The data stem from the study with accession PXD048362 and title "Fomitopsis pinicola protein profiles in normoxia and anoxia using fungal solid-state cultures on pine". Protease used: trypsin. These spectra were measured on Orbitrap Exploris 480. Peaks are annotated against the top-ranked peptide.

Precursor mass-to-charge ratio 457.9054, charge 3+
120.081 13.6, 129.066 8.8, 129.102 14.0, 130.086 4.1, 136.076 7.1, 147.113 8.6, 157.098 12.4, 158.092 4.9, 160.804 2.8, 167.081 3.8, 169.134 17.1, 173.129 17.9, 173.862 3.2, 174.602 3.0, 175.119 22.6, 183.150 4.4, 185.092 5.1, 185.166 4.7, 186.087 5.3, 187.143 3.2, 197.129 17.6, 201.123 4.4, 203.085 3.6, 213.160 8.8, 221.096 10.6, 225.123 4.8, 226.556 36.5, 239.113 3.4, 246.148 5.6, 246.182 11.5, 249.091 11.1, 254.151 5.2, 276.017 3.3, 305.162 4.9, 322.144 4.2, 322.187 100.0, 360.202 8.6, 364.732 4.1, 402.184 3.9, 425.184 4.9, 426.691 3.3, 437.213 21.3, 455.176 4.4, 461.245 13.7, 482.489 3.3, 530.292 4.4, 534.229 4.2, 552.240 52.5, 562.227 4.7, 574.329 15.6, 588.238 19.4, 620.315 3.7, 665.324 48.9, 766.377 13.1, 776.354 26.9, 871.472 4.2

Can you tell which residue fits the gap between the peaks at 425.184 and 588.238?
A gap of 163.054 fits tyrosine (Y), residue mass 163.063.

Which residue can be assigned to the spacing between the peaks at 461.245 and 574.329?
Difference 113.084, in line with leucine or isoleucine (L/I) (residue mass 113.084).

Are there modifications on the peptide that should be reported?
No.

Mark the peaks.
175.119: y1+ +R
360.202: y3+ +GQ
461.245: y4+ +T
574.329: y5+ +L
239.113: b2+ +HT
425.184: b4+ +AD
588.238: b5+ +Y
158.092: y1-NH3+
136.076: imm. Y

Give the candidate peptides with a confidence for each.
#1 HTADYPLLTGQR, confident